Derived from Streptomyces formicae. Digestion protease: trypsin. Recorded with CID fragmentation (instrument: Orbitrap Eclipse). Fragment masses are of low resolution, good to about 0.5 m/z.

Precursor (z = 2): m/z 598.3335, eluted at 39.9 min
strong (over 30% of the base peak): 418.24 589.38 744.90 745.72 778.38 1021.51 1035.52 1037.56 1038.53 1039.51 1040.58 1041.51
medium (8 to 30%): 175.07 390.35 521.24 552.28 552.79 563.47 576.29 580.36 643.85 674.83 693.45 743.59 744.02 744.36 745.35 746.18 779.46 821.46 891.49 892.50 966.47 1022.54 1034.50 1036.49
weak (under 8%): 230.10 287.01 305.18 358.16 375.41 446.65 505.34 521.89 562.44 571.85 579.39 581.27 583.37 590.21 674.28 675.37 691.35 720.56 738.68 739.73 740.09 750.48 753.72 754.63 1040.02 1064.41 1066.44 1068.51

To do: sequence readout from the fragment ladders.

Precursor: m/z 598.3335; charge: 2+; neutral mass: 1194.652 Da.

For the y series, read from the C-terminus and start from water plus a proton (19.018):
y1 175.07: +156.05 = R
y(n) 691.35: +516.28 = unidentified residues
y(n) 778.38: +87.03 = S
Last y -> MH+ (whole peptide): 417.28 = L/I with the terminal +304.21

Here is the b series, read from the N-terminus and starting from a proton (1.007):
b1 418.24: +417.23 = L/I with the terminal +304.21
b2 505.34: +87.10 = S
b4 693.45: +188.11 = a gap that could be G + M, or S + T
b5 750.48: +57.03 = G
b6 821.46: +70.98 = A
b7 892.50: +71.04 = A
b8 1021.51: +129.01 = E
From the end of the b ladder to the whole peptide (MH+, less water): 156.14 = R

So far the sequence reads [TMTpro]-LS<gap 188.11>GAAER, with masses in place of the unread parts. Mass does not tell L from I, so L stands for either.

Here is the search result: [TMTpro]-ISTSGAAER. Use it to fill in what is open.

188.11 = TS (calculated 188.080)
Whole peptide: calculated 1194.653 Da, measured 1194.652.

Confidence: 99%
Annotated peaks:
| m/z | ion |
|---|---|
| 175.07 | y1 |
| 358.16 | y3-NH3 |
| 390.35 | a1 |
| 418.24 | b1 |
| 505.34 | b2 |
| 589.38 | p-H2O²⁺ |
| 674.28 | y7-NH3 |
| 675.37 | b4-H2O |
| 691.35 | y7 |
| 693.45 | b4 |
| 750.48 | b5 |
| 778.38 | y8 |
| 779.46 | y8 13C |
| 821.46 | b6 |
| 892.50 | b7 |
| 1021.51 | b8 |
| 1022.54 | b8 13C |